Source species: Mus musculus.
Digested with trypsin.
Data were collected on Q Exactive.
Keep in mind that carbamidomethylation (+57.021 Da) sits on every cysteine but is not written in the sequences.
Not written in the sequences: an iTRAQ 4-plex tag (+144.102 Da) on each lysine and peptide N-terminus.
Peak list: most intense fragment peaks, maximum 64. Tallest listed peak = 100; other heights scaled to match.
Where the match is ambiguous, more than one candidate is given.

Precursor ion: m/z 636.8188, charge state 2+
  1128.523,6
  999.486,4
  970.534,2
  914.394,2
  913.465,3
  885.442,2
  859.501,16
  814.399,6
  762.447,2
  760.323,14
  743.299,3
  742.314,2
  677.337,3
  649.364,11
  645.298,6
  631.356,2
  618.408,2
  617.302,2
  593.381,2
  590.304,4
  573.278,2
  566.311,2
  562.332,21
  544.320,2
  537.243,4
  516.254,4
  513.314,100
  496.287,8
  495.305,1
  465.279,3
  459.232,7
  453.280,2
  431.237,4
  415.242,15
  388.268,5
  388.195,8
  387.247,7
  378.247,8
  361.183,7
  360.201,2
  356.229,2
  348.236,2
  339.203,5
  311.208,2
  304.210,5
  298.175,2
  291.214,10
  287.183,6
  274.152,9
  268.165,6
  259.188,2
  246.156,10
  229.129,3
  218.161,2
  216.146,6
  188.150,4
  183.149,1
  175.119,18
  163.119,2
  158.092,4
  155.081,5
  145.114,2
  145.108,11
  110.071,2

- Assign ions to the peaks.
  y(1) +R = 175.119, y(2) +A = 246.156, y(5) +PGL = 513.314, y(8) +GED = 814.399, y(9) +A = 885.442, y(10) +N = 999.486, b(1) +E = 274.152, b(2) +N = 388.195, b(3) +A = 459.232, b(4) +G = 516.254, b(5) +E = 645.298, b(6) +D = 760.323, b(8) +PG = 914.394, y(1)-NH3 = 158.092, y(2)-NH3 = 229.129, y(5)-NH3 = 496.287, b(6)-H2O = 742.314, b(6)-NH3 = 743.299, a(2) = 360.201, a(3) = 431.237, a(5) = 617.302, int PG = 155.081, int PGL = 268.165, int PGLA = 339.203, intact tag = 145.108

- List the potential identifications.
  ENAGEDPGLAR (confident, 99%)